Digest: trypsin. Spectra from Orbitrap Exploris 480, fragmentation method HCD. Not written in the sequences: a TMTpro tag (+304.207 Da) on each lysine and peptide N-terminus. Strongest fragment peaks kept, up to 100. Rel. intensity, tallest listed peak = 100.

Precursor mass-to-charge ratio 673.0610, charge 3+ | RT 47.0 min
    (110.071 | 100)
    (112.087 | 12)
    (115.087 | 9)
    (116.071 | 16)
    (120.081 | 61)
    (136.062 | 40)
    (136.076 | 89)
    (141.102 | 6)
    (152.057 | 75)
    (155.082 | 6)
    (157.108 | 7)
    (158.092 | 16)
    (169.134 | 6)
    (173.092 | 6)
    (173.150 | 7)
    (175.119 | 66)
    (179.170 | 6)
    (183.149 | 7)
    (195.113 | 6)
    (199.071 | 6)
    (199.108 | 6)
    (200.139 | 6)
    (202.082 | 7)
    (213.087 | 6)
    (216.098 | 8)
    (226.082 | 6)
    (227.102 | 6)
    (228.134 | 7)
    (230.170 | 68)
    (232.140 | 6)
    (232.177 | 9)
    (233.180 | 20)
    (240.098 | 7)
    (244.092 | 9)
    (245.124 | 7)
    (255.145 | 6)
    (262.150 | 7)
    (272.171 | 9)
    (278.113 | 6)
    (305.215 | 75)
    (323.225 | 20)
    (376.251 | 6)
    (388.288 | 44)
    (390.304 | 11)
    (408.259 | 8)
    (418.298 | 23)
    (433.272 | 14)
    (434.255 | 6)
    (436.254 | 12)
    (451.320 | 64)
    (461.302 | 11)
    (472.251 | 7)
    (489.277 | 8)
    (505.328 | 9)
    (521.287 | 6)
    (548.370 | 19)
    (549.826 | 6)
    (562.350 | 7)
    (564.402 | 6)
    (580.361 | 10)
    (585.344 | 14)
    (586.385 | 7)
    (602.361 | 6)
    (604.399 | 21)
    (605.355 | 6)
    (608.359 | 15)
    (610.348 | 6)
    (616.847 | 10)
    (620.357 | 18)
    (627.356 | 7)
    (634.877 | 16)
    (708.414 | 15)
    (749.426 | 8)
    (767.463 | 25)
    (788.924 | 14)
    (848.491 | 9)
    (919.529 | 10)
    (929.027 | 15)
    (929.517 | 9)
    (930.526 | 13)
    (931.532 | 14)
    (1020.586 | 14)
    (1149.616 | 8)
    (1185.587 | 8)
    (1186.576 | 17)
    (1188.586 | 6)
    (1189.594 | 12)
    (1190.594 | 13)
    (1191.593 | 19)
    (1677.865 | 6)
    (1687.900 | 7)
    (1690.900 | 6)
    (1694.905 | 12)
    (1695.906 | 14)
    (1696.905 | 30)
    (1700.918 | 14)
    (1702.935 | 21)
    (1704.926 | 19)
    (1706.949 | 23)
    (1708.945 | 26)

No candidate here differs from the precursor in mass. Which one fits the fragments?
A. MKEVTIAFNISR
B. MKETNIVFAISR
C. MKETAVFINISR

MKETAVFINISR, labeled C. b and y ions that find a matching peak: 6 for A, 7 for B and 14 for C.

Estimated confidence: very strong
Interpreted peaks:
- 112.087: imm(R-17)
- 120.081: imm(F)
- 157.108: y(1)-18
- 158.092: y(1)-17
- 175.119: y(1)
- 245.124: y(2)-17
- 262.150: y(2)
- 305.215: cleaved tag
- 408.259: a(1)
- 436.254: b(1)
- 472.251: y(4)-17
- 489.277: y(4)
- 549.826: b(4)^2+
- 585.344: b(5)^2+
- 602.361: y(5)
- 634.877: b(6)^2+
- 708.414: b(7)^2+
- 749.426: y(6)
- 848.491: y(7)
- 919.529: y(8)
- 1020.586: y(9)
- 1149.616: y(10)